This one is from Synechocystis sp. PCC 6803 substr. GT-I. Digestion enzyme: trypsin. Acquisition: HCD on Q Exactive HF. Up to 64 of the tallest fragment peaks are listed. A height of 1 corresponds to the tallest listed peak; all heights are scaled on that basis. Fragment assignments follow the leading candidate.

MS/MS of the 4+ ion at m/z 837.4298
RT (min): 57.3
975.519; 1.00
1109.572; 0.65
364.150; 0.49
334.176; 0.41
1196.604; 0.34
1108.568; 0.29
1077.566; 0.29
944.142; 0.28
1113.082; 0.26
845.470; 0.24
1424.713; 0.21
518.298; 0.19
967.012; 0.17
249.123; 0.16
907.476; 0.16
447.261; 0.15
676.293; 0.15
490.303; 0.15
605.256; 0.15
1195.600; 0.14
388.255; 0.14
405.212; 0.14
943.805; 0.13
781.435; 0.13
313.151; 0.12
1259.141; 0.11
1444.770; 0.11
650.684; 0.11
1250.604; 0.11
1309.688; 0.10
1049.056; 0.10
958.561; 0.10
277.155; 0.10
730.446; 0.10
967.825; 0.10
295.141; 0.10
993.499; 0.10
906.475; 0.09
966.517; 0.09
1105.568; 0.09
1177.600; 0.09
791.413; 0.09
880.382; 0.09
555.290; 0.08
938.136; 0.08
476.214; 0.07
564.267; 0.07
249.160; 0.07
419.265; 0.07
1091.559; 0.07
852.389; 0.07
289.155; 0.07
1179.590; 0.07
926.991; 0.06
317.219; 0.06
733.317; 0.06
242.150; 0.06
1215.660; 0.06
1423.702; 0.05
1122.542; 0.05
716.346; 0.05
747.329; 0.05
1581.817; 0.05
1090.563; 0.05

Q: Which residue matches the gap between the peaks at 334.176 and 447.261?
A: The residue mass of leucine or isoleucine (L/I) is 113.084, which matches the gap of 113.085.

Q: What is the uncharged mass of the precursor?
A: Computed: 3345.690 Da. Method: (m/z − 1.00728) × 4.

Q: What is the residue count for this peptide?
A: The peptide is 31 residues long.

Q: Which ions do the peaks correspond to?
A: y3 +VAK = 317.219; y4 +A = 388.255; y7 +QTI = 730.446; y8 +D = 845.470; y9 +I = 958.561; y11 +EQ = 1215.660; y13 +TQ = 1444.770; y14 +H = 1581.817; y14²⁺ = 791.413; y17²⁺ +SLA = 926.991; y18²⁺ +P = 975.519; y18³⁺ = 650.684; y19²⁺ +F = 1049.056; y20²⁺ +G = 1077.566; y21²⁺ +A = 1113.082; y22²⁺ +E = 1177.600; y23²⁺ +Y = 1259.141; y26³⁺ +PSQ = 943.805; b3 +GIY = 334.176; b4 +L = 447.261; b5 +A = 518.298; b9 = 993.499; b10 +E = 1122.542; b12 +AG = 1250.604; b26²⁺ = 1423.702; y18-H2O²⁺ = 966.517; y18-NH3²⁺ = 967.012; a4 = 419.265; a5 = 490.303; QI internal = 242.150; IY-CO internal = 249.160; IY internal = 277.155; PSQ-H2O internal = 295.141; PSQ internal = 313.151; YEA internal = 364.150; PSQY internal = 476.214; PSQYE internal = 605.256; PSQYEA internal = 676.293; y26³⁺+i = 944.142

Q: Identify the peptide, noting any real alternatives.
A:
1. GIYLAPSQYEAGFPSLAHTQEQIDQTIAVAK | 99%